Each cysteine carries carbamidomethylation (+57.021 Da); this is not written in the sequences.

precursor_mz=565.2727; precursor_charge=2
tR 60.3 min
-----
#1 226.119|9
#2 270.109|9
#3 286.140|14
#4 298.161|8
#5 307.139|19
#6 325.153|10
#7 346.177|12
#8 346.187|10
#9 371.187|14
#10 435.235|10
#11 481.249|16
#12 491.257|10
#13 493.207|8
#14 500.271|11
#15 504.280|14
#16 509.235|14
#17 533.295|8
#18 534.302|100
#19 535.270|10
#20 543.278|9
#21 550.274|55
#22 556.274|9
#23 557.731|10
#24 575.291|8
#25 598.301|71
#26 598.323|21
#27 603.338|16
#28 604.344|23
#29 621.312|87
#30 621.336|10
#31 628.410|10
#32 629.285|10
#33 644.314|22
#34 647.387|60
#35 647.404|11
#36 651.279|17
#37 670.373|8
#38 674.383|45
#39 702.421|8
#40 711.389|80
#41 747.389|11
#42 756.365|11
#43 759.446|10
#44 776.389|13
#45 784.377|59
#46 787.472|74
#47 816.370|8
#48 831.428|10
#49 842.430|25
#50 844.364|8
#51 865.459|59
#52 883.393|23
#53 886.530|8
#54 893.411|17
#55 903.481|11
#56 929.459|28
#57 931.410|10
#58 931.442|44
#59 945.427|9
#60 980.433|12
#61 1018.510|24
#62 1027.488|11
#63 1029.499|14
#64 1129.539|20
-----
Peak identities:
y3	346.187
y5	550.274
y6	621.312
y8	931.442
b3	346.177
b4	509.235
b7	784.377
a4	481.249
parent-18^2	556.274
parent	1129.539
Suggested sequence: TPFYAGFGNR (99%)
Elemental formula: C53H72N14O14
Error: -3.9 ppm
Share of listed intensity explained: 23%
Bond coverage: 5 of 9
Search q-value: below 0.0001
Organism: Schizosaccharomyces pombe

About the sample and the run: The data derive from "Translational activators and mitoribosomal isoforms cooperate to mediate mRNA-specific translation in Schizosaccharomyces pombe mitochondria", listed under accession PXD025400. Organism(s): Schizosaccharomyces pombe 927. Conditions of this sample: material: mitochondria; extract: anti-cMyc immunoprecipitate. The proteins were cleaved with trypsin. Mass spectrometer: timsTOF Pro.